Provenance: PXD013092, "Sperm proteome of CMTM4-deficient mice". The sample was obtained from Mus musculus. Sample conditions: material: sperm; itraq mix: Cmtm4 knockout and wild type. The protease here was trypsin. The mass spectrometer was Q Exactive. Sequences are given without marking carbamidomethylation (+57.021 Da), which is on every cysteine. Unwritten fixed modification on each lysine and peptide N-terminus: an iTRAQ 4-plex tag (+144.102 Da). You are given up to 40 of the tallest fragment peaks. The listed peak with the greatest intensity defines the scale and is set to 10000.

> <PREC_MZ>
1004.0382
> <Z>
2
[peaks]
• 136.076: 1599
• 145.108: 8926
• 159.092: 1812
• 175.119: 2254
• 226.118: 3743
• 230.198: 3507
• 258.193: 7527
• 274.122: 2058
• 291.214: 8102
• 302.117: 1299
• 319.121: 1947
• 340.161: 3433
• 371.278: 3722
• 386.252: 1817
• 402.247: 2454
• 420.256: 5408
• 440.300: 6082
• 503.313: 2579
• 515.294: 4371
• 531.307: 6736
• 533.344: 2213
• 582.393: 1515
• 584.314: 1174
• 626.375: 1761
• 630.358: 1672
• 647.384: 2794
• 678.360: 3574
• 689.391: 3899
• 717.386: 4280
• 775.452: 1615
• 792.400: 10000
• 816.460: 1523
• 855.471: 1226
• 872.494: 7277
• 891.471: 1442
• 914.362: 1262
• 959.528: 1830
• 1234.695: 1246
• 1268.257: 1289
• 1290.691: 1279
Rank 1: ILCWVMTSPQNLEK
Confidence in the match: very strong
PTMs: only the fixed ones
Elemental formula: C84[13C]6H147N21[15N]2O24S2
Precursor error: +2.3 ppm
Cleavages seen: 12 of 13
Taxon: Mus musculus
Fragment matches:
tag ion	145.108
Imm-W	159.092
internal PQ	226.118
a1	230.198
b1	258.193
internal LC	274.122
y1	291.214
internal PQN	340.161
b2	371.278
y2-18	402.247
y2	420.256
a3	503.313
b3	531.307
y3	533.344
y4-17	630.358
y4	647.384
a4	689.391
b4	717.386
y5	775.452
b5	816.460
y6-17	855.471
y6	872.494
y7	959.528
y10	1290.691